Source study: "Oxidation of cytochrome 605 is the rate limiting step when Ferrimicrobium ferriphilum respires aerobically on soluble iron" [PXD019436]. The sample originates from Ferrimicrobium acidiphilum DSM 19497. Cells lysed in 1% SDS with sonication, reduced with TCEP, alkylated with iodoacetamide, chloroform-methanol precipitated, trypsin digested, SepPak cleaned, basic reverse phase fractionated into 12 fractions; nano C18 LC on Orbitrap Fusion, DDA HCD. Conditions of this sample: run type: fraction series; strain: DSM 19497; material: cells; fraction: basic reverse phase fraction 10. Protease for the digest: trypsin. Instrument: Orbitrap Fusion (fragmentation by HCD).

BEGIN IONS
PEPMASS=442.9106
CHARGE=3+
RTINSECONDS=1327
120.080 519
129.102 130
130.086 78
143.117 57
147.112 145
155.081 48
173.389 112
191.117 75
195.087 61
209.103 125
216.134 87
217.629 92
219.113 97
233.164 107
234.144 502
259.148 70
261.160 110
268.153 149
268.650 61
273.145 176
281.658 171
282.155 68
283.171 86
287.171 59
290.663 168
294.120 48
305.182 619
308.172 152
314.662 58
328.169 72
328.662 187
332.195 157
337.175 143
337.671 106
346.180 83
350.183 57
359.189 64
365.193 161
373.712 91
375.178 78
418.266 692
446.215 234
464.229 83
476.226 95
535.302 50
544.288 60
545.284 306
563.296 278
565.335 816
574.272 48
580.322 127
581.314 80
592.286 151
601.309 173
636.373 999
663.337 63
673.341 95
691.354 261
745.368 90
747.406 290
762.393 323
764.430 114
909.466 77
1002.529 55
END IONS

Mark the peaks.
immonium F 120.08, y1-18 129.10, y1-17 130.09, a2 143.12, y1 147.11, int. GP 155.08, int. AF-28 191.12, int. HG 195.09, int. AH 209.10, y2-18 216.13, int. AF 219.11, int. FL-28 233.16, y2 234.14, int. FL 261.16, b6-18^2+ 273.15, b6^2+ 282.16, y5^2+ 283.17, y3-18 287.17, y3 305.18, b3 308.17, int. AFL 332.20, b7-18^2+ 337.18, b7-17^2+ 337.67, b7^2+ 346.18, b4 365.19, y7-18^2+ 373.71, y4 418.27, a6 535.30, b6-18 545.28, b6 563.30, y5 565.34, y6 636.37, b7-18 673.34, b7 691.35, b8-17 745.37, y7-17 747.41, b8 762.39, y7 764.43, b9 909.47, y10-17 1002.53

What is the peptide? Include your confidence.
* VAHGPTQAFLASK | 99%

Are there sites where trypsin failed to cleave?
None present.

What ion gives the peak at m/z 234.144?
The ion at m/z 234.144 is y2, corresponding to the last 2 residues (SK), charge 1+.

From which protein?
1,2-epoxyphenylacetyl-CoA isomerase (paaG1, A0A0D8FU83), residues 207 to 219.

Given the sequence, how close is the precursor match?
Calc. m/z 442.9103, error +0.6 ppm.